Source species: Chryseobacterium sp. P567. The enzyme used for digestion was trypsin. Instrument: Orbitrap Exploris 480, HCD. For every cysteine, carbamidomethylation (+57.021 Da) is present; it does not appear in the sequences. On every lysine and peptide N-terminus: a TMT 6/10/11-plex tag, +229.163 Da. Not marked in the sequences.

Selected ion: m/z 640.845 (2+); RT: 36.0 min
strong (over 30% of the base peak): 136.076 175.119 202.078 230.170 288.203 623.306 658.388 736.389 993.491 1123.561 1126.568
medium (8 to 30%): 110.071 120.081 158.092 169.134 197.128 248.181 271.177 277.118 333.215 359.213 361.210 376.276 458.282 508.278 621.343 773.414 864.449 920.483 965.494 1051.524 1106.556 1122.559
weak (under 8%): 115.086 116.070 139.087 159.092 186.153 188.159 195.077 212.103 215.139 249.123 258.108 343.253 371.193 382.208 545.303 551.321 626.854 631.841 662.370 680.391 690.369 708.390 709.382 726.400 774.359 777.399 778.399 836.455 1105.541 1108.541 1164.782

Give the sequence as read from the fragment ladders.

Converting the precursor at m/z 640.845 (2+) to neutral mass gives 1279.675 Da.

y series read C-terminus first; origin at water plus a proton (19.018):
y1 175.119: +156.101 = R
y2 288.203: +113.084 = L/I
y4 545.303: +257.100 = tentatively A + W, or C(+57.02) + P, or E + Q, order unknown
y5 658.388: +113.085 = L/I
y6 773.414: +115.026 = D
y7 920.483: +147.069 = F
Going from the last y ion to the whole peptide (MH+): 360.20 = M with the terminal +229.16

Here is the b series, read from the N-terminus and starting from a proton (1.007):
b1 361.210: +360.203 = M with the terminal +229.16
b2 508.278: +147.068 = F
b3 623.306: +115.028 = D
b4 736.389: +113.083 = L/I
b5 864.449: +128.060 = Q
b6 993.491: +129.042 = E
(MH+ - H2O) less the final b ion: 269.18 = tentatively L/I + R, order unknown

The match is MFDIQEIR (calculated mass 1279.680 Da). The ladders do not distinguish L from I.

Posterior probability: 99%
Fragment annotation:
* 120.081 = immonium F
* 158.092 = y1-17
* 175.119 = y1
* 230.170 = tag ion
* 258.108 = internal-QE
* 271.177 = y2-17
* 288.203 = y2
* 333.215 = a1
* 361.210 = b1
* 371.193 = internal-IQE
* 508.278 = b2
* 545.303 = y4
* 623.306 = b3
* 631.841 = p-18^2
* 658.388 = y5
* 708.390 = a4
* 736.389 = b4
* 773.414 = y6
* 836.455 = a5
* 864.449 = b5
* 920.483 = y7
* 965.494 = a6
* 993.491 = b6